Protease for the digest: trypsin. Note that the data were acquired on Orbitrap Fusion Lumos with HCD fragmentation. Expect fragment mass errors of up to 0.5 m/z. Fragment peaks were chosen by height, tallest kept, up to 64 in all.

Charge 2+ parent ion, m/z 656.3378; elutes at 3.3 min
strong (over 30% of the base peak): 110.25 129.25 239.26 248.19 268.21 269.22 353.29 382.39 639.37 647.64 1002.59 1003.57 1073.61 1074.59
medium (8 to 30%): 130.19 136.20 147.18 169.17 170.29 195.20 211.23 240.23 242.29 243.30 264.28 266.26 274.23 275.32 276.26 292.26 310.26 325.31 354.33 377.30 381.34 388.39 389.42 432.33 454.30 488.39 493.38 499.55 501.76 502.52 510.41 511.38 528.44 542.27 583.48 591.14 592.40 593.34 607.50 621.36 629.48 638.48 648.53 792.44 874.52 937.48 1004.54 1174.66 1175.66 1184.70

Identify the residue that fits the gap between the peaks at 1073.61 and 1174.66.
The interval measures 101.05 and matches threonine (T), residue mass 101.05.

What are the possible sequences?
1. HTAPLSSADREK, very high

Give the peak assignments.
129.25 is y1-H2O | 147.18 is y1 | 211.23 is a2 | 239.26 is b2 | 292.26 is b3-H2O | 310.26 is b3 | 353.29 is y6(2+) | 432.33 is y3 | 583.48 is b11(2+) | 607.50 is b6 | 647.64 is p-H2O(2+) | 792.44 is y7 | 1002.59 is y9 | 1003.57 is y9 M+1 | 1073.61 is y10 | 1074.59 is y10 M+1 | 1174.66 is y11 | 1175.66 is y11 M+1

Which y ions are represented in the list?
y1, y3, y6, y7, y9, y10 and y11.